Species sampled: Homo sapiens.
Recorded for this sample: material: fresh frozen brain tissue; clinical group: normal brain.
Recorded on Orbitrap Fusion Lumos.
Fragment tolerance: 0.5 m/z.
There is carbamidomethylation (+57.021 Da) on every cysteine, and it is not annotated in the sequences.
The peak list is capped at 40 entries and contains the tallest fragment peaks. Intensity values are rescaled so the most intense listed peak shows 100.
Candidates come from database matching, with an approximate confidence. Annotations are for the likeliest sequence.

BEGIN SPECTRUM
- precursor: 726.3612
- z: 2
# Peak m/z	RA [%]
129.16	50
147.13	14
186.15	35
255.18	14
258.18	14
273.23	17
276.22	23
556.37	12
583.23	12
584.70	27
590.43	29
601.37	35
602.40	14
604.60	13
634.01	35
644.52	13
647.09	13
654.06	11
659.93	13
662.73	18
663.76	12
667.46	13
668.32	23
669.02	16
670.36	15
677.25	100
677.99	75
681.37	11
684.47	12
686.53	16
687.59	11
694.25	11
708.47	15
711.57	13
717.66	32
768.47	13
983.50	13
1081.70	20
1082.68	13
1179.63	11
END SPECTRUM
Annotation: 147.13 y1; 276.22 y2; 601.37 y5; 768.47 y6; 983.50 y8; 1179.63 y10; 590.43 y10^2; 634.01 y11^2; 186.15 b2; 273.23 b3; 556.37 b6; 684.47 b7; 129.16 y1-18; 258.18 y2-18; 670.36 y6-98; 1081.70 y10-98; 255.18 b3-18; 667.46 b7-17; 604.60 b12-98^2; 677.25 precursor-98^2; 717.66 precursor-18^2; 602.40 y5 M+1
Rank 1: GKSPVSKS[Phospho]PVEEK
P(correct): 0.99
Intensity explained: 62% | Backbone bonds with an ion: 8 of 12 | Species: Homo sapiens